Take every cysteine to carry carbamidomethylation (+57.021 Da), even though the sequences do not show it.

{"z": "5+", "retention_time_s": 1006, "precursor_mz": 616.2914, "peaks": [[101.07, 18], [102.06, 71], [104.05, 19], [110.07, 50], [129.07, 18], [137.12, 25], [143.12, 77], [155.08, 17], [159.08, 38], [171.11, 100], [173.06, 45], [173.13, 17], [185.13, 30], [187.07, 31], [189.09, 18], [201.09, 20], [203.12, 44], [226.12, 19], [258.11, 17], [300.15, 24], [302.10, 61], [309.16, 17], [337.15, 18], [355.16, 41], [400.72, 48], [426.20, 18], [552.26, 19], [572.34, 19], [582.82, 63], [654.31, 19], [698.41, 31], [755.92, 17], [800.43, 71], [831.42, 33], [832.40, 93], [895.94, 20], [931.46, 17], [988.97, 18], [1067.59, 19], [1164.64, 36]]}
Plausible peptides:
#1 VAEPGAEATSSTGEESGSEHPPAVPMHNK(+8)R(+10) (good, 90%)
Modifications: a heavy SILAC label on K29 and a heavy SILAC label on R30; Elemental formula: C114[13C]12H199N33[15N]6O48S; Calculated monoisotopic mass: 3076.4275 Da; Intensity explained: 71%; Bonds covered: 11 of 29; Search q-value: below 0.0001; Protein's organism: Homo sapiens; Neutral mass: 3076.421 Da; Residues the ladder does not order: V1-A2, P4-E7, A8-T12, G13-E14, S16-H20, P22-V24, P25-M26, H27-K29
Assignments:
| m/z | ion |
|---|---|
| 171.11 | b2 |
| 143.12 | a2 |
| 102.06 | imm E |
| 800.43 | y6 |
| 582.82 | y10(2+) |
| 110.07 | imm H |
| 400.72 | y6(2+) |
| 355.16 | internal AEPG |
| 159.08 | internal TG |
| 1164.64 | y10 |
| 831.42 | y15(2+) |
| 187.07 | internal GE |
| 185.13 | y1 |
| 300.15 | b3 |
| 201.09 | internal AE |
| 895.94 | y16(2+) |
| 104.05 | imm M |
| 572.34 | y4 |
| 654.31 | b7 |
| 1067.59 | y9 |
| 226.12 | internal PGA |
| 129.07 | internal GA |
| 101.07 | internal GA-CO |
| 988.97 | y18(2+) |
| 426.20 | internal PGAEA |
| 189.09 | internal TS |
| 155.08 | internal PG |
| 258.11 | internal GAE |

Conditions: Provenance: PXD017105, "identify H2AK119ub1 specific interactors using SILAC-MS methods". The analysed material came from Homo sapiens. Recorded for this sample: strain: HEK293T; material: nuclear extract pull-down; extract: mononucleosome pull-down, in-gel digest; bait: H2AK119ub1 mononucleosome and unmodified H2A mononucleosome mixed. Digestion: trypsin. The instrument in this experiment was Q Exactive; ions were fragmented by HCD.